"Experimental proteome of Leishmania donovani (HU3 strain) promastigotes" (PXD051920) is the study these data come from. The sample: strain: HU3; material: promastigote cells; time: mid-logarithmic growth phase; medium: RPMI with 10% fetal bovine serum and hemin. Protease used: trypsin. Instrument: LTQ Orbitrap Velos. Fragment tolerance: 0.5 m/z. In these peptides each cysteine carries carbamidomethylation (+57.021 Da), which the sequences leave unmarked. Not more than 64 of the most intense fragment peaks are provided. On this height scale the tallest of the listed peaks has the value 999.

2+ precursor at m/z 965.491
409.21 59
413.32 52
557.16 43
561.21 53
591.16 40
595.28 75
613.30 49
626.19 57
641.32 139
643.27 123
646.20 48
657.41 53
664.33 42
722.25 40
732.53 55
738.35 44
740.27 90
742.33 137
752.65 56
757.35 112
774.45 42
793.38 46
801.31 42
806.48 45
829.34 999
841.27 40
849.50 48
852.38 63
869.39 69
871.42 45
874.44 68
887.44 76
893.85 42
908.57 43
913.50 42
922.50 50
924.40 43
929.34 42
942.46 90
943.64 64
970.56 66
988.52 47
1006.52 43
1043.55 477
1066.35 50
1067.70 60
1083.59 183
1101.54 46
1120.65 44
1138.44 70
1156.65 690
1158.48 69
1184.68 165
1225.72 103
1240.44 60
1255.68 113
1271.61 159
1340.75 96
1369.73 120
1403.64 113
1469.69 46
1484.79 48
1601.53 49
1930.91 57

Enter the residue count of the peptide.
It contains 17 residues.

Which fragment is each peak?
{"409.21": "y3", "561.21": "b5", "641.32": "y5", "657.41": "b6-H2O", "742.33": "y6", "757.35": "b7-NH3", "774.45": "b7", "829.34": "y7", "869.39": "b8-H2O", "887.44": "b8", "924.40": "y8-H2O", "942.46": "y8", "943.64": "y8 iso1", "970.56": "b9-H2O", "988.52": "b9", "1043.55": "y9", "1083.59": "b10-H2O", "1101.54": "b10", "1156.65": "y10", "1255.68": "y11", "1271.61": "b12-H2O", "1369.73": "y12", "1484.79": "y13"}

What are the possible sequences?
1) LSMNDNVLTISTTMAYR, probability 0.90

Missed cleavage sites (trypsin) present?
No.